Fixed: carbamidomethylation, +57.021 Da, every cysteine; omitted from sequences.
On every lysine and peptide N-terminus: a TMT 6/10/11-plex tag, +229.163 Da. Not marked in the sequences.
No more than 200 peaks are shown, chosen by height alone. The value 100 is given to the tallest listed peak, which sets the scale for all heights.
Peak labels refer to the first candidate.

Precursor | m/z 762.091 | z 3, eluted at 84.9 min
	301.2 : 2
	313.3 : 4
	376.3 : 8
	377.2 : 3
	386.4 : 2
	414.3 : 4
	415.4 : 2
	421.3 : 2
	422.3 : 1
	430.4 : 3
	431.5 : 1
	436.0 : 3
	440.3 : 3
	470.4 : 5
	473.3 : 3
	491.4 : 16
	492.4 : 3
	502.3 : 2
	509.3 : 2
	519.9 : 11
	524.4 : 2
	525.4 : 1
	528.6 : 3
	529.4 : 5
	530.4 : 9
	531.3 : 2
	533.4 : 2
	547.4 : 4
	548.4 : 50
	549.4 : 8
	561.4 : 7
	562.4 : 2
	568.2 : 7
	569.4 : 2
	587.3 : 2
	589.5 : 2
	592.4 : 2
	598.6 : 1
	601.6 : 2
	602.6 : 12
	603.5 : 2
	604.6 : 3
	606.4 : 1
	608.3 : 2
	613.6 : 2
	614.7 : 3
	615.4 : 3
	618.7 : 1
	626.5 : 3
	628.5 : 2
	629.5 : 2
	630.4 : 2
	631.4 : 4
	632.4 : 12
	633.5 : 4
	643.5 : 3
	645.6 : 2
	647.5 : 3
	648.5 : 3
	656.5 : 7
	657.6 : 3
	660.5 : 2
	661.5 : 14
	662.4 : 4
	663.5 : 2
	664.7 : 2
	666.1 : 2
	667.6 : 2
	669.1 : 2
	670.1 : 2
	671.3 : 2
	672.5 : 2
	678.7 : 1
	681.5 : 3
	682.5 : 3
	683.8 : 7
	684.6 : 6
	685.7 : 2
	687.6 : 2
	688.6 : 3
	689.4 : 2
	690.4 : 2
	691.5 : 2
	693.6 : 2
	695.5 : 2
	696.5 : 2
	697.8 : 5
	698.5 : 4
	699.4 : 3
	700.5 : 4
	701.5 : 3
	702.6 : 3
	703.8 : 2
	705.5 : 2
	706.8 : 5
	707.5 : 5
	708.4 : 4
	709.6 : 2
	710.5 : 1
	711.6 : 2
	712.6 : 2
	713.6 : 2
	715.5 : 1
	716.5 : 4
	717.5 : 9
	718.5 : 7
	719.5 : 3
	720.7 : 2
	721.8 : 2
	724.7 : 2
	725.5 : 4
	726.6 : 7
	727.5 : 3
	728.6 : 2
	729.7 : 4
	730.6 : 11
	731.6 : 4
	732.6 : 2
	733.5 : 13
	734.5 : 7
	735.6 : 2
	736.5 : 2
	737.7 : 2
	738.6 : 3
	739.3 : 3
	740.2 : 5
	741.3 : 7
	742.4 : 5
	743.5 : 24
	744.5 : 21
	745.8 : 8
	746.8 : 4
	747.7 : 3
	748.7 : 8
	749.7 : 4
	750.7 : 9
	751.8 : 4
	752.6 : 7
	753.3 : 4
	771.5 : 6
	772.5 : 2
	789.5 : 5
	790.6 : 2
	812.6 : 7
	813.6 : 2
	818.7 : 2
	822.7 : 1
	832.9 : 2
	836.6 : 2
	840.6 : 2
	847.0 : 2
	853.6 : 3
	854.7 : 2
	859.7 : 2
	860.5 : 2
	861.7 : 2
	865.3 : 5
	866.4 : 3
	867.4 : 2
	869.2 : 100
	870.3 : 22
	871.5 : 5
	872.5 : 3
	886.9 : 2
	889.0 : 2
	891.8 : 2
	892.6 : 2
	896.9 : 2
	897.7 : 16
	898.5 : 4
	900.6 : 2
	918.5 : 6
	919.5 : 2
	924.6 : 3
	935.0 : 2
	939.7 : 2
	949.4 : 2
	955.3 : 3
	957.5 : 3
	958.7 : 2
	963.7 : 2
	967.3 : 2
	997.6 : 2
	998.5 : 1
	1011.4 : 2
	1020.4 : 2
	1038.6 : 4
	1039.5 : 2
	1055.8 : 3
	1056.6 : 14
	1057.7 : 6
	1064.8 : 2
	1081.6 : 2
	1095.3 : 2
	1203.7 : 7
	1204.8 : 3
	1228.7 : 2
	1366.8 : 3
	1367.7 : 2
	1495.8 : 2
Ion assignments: 376.3 = y1 | 430.4 = b2 | 473.3 = y2-H2O | 491.4 = y2 | 492.4 = y2 M+1 | 519.9 = b10-H2O^2 | 529.4 = b3 | 530.4 = y3-H2O | 548.4 = y3 | 549.4 = y3 M+1 | 602.6 = b11^2 | 661.5 = y4 | 662.4 = y4 M+1 | 700.5 = b6 | 743.5 = a7 | 748.7 = b13^2 or y11-H2O^2 | 789.5 = y5 | 790.6 = y5 M+1 | 869.2 = b15^2 | 897.7 = b16^2 | 918.5 = y6 | 919.5 = y6 M+1 | 1056.6 = b10 | 1057.7 = b10 M+1 | 1081.6 = y7 | 1203.7 = b11 | 1204.8 = b11 M+1 | 1366.8 = b12 | 1367.7 = b12 M+1
Sequence: TVVGGGAVSVFYEQLGDK - 0.99
Elemental formula: C98[13C]8H168N22[15N]2O31 | Share of listed intensity explained: 38% | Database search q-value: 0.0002 | Neutral mass: 2283.251 Da | Order taken from the database: T1-V2, A7-V10

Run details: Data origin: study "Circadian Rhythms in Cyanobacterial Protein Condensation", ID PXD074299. Biological source: Synechococcus elongatus PCC 7942 = FACHB-805. The sample: strain: PCC 7942; time: dawn; extract: soluble supernatant fraction. Digest: trypsin. Tandem mass spectra were obtained on Orbitrap Fusion Lumos by means of CID fragmentation. Fragment masses are of low resolution, good to about 0.5 m/z.